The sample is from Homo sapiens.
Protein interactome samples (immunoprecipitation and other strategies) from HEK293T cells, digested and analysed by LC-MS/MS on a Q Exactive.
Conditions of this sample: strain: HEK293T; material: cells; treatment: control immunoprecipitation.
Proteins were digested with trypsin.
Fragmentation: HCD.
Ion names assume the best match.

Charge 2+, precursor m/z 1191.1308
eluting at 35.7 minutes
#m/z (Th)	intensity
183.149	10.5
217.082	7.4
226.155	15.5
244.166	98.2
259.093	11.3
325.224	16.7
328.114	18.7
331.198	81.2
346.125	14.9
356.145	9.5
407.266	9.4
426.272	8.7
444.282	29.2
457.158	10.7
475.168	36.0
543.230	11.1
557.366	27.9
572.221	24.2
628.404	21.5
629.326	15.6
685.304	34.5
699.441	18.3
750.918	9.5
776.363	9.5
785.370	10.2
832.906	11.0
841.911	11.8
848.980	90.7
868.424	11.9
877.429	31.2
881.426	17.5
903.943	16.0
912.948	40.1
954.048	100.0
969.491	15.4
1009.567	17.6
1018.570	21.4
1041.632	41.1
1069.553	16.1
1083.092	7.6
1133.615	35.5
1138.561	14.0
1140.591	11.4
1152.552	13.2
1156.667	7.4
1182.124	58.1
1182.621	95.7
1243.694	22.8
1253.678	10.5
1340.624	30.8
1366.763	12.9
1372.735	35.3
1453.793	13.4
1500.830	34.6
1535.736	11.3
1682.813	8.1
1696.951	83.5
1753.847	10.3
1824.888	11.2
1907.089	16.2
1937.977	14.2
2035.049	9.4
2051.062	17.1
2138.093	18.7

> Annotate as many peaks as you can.
244.166 y2+ +PK | 331.198 y3+ +S | 444.282 y4+ +L | 557.366 y5+ +L | 628.404 y6+ +A | 699.441 y7+ +A | 1041.632 y10+ +QTL | 1156.667 y11+ +D | 1243.694 y12+ +S | 1372.735 y13+ +E | 1500.830 y14+ +K | 750.918 y14++ | 1696.951 y16+ +PV | 848.980 y16++ | 1907.089 y18+ +PL | 954.048 y18++ | 1018.570 y19++ +E | 1083.092 y20++ +E | 1133.615 y21++ +T | 217.082 b2+ +DT | 346.125 b3+ +E | 475.168 b4+ +E | 572.221 b5+ +P | 685.304 b6+ +L | 881.426 b8+ +PV | 1138.561 b10+ +KE | 1340.624 b12+ +SD | 785.370 b14++ +QT | 1682.813 b15+ +L | 841.911 b15++ | 1753.847 b16+ +A | 877.429 b16++ | 1824.888 b17+ +A | 912.948 b17++ | 1937.977 b18+ +L | 969.491 b18++ | 2051.062 b19+ +L | 2138.093 b20+ +S | 1069.553 b20++ | 226.155 y2-H2O+ | 426.272 y4-H2O+ | 1009.567 y19-H2O++ | 328.114 b3-H2O+ | 457.158 b4-H2O+ | 776.363 b14-H2O++ | 832.906 b15-H2O++ | 868.424 b16-H2O++ | 903.943 b17-H2O++ | 1182.124 precursor-H2O++ | 1182.621 precursor-NH3++ | 259.093 int. EE | 325.224 int. PVK | 356.145 int. EEP | 407.266 int. PLPV

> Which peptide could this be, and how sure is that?
DTEEPLPVKESDQTLAALLSPK
P(correct): 0.99
Competing matches: none close

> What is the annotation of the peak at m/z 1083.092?
At m/z 1083.092: y20++, corresponding to the last 20 residues (EEPLPVKESDQTLAALLSPK), charge 2+.

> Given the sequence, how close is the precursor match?
Referenced to the computed m/z of 1191.1259, the error is +4.1 ppm.